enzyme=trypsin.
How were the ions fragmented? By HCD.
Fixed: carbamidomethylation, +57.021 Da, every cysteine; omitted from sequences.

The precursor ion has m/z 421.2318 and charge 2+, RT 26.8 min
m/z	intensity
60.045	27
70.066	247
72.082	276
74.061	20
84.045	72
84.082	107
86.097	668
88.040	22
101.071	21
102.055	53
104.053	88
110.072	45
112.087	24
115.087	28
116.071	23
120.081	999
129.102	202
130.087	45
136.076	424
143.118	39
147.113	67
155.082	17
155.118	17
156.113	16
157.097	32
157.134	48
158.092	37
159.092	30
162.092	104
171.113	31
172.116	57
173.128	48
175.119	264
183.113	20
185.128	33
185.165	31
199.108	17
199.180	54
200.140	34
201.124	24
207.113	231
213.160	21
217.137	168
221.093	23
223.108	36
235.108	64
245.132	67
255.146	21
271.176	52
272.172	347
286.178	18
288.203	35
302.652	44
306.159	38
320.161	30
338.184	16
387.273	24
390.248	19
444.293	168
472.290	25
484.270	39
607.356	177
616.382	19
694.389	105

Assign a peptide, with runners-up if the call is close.
FSYGVLR [firm, 98%]

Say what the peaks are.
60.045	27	S immonium
70.066	247	unassigned
72.082	276	V immonium
74.061	20	unassigned
84.045	72	unassigned
84.082	107	unassigned
86.097	668	L/I immonium
88.040	22	unassigned
101.071	21	unassigned
102.055	53	unassigned
104.053	88	unassigned
110.072	45	unassigned
112.087	24	R-NH3 immonium
115.087	28	unassigned
116.071	23	unassigned
120.081	999	F immonium
129.102	202	int. GV-CO
130.087	45	unassigned
136.076	424	Y immonium
143.118	39	unassigned
147.113	67	unassigned
155.082	17	unassigned
155.118	17	unassigned
156.113	16	unassigned
157.097	32	int. GV
157.134	48	unassigned
158.092	37	y1-NH3
159.092	30	unassigned
162.092	104	unassigned
171.113	31	unassigned
172.116	57	unassigned
173.128	48	unassigned
175.119	264	y1
183.113	20	unassigned
185.128	33	unassigned
185.165	31	int. VL-CO
199.108	17	unassigned
199.180	54	unassigned
200.140	34	unassigned
201.124	24	unassigned
207.113	231	a2
213.160	21	int. VL
217.137	168	unassigned
221.093	23	int. YG
223.108	36	unassigned
235.108	64	b2
245.132	67	unassigned
255.146	21	unassigned
271.176	52	y2-NH3
272.172	347	unassigned
286.178	18	unassigned
288.203	35	y2
302.652	44	unassigned
306.159	38	unassigned
320.161	30	int. YGV
338.184	16	unassigned
387.273	24	y3
390.248	19	unassigned
444.293	168	y4
472.290	25	unassigned
484.270	39	unassigned
607.356	177	y5
616.382	19	unassigned
694.389	105	y6

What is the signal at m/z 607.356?
The peak at m/z 607.356 is assigned to y5, which represents the last 5 residues (YGVLR), charge 1+.

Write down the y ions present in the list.
y1, y2, y3, y4, y5 and y6.

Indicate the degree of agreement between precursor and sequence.
Referenced to the computed m/z of 421.2320, the error is -0.4 ppm.